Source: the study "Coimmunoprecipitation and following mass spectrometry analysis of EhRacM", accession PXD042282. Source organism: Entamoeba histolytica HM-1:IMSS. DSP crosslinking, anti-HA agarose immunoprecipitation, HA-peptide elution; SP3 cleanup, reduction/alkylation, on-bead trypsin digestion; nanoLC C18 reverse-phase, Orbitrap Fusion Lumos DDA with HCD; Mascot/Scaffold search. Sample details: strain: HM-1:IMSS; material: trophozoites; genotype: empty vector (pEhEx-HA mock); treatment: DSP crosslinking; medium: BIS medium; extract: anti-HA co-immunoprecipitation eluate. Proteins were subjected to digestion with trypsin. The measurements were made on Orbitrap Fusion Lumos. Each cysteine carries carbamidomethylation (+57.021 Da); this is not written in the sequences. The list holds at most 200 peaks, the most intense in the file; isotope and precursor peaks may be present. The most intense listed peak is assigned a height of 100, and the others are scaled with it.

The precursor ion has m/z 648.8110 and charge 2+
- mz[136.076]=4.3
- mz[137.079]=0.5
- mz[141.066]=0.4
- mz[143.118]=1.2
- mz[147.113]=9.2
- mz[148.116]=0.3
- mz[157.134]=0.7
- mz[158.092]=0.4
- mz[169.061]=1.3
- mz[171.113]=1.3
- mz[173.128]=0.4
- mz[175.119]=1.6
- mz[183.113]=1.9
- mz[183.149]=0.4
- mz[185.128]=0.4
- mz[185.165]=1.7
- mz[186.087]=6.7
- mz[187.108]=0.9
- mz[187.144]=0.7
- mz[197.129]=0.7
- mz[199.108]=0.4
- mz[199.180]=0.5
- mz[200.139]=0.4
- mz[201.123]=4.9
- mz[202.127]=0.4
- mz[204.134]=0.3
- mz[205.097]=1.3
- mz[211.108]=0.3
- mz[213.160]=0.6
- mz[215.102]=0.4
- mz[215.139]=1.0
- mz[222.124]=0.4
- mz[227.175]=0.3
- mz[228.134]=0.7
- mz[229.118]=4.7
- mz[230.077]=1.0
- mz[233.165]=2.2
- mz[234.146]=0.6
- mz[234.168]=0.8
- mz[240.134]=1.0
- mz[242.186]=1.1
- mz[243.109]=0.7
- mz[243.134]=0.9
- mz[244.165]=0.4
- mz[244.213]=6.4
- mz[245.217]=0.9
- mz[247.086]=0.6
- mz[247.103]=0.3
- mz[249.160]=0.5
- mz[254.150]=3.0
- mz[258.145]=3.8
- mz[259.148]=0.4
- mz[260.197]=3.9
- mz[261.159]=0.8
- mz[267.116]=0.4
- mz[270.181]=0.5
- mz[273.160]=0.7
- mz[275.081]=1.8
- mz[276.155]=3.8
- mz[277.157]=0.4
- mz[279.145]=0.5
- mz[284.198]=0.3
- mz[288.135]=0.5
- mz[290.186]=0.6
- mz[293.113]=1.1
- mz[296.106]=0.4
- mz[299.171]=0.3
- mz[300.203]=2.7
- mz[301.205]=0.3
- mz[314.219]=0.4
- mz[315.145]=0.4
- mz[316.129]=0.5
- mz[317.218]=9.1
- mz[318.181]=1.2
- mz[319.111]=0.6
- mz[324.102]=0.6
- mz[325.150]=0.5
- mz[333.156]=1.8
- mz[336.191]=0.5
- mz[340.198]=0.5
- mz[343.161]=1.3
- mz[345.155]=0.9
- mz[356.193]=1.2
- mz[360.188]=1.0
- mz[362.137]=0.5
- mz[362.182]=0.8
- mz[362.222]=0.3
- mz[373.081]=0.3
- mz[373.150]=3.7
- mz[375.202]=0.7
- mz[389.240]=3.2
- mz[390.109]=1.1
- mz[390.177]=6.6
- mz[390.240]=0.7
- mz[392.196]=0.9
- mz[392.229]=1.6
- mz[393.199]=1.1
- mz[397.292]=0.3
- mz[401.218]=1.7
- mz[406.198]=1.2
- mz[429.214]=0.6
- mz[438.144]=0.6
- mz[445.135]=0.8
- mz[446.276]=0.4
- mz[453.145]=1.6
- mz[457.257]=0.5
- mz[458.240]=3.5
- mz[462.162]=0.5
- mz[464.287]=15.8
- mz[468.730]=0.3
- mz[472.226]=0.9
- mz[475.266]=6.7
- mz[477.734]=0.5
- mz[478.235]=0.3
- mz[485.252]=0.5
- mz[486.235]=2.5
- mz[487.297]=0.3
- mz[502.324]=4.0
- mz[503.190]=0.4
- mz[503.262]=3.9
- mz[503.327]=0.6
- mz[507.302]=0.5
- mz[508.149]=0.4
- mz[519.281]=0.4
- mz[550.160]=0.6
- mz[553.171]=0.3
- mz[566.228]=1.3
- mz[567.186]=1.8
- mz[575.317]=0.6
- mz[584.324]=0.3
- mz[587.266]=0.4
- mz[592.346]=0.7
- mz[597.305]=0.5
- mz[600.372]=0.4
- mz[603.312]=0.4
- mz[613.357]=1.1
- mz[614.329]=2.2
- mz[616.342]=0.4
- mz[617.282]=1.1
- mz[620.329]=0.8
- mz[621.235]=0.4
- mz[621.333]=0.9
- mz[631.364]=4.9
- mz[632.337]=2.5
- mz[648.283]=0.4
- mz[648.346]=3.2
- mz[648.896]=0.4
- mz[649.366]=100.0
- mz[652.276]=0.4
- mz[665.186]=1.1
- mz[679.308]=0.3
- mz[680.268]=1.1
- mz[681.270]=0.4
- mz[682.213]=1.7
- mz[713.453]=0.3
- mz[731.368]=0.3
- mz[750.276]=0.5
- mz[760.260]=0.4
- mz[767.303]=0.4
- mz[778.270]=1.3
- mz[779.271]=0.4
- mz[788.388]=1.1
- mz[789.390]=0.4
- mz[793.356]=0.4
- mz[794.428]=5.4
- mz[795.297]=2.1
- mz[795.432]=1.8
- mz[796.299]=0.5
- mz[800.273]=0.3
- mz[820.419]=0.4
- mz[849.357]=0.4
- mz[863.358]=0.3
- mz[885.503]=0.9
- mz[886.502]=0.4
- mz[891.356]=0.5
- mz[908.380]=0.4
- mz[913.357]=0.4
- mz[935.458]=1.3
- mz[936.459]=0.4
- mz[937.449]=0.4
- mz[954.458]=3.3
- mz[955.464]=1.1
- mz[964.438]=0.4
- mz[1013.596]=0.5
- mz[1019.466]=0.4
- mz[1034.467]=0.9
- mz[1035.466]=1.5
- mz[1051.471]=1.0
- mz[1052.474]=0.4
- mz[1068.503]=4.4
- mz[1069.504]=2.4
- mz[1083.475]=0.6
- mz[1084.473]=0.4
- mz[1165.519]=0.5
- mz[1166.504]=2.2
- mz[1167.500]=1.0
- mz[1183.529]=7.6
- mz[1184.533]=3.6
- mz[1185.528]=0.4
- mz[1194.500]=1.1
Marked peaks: y1 147.113, y2 276.155, y3 389.240, y4 502.324, y5 631.364, y6 794.428, y7 954.458, y7^2 477.734, y8 1068.503, y9 1183.529, b2 229.118, b3 343.161, b4 503.190, b6 795.297, b7 908.380, y2-18 258.145, y5-18 613.357, y7-18^2 468.730, y8-17 1051.471, y9-18 1165.519, y9-17 1166.504, b2-18 211.108, b3-18 325.150, b6-17 778.270, b7-17 891.356, a2 201.123, a6 767.303, internal DNC 390.109, internal YEL 406.198, internal NCY 438.144, internal CYE 453.145, internal YELI 519.281, internal DNCY 553.171, internal CYEL 566.228, internal NCYE 567.186, immonium Y 136.076, immonium Y isotope 137.079, y1 isotope 148.116, a2 isotope 202.127, y2-18 isotope 259.148, y2 isotope 277.157, y3 isotope 390.240, y7^2 isotope 478.235, y4 isotope 503.327, b6-17 isotope 779.271, y6 isotope 795.432, b6 isotope 796.299, y7 isotope 955.464, y8-17 isotope 1052.474, y8 isotope 1069.504, y9-17 isotope 1167.500, y9 isotope 1184.533, y9 2nd isotope 1185.528
Rank 1: IDNCYELIEK (almost certain, 99%)
Mods: only the fixed ones
Theoretical neutral mass: 1295.6068 Da
Share of listed intensity explained: 27%
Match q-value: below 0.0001
Protein match: Uncharacterized protein (EHI_035410, C4LXX2)
Protein positions: 65-74
Protein's organism: Entamoeba histolytica
Order not fixed by the main ion series: none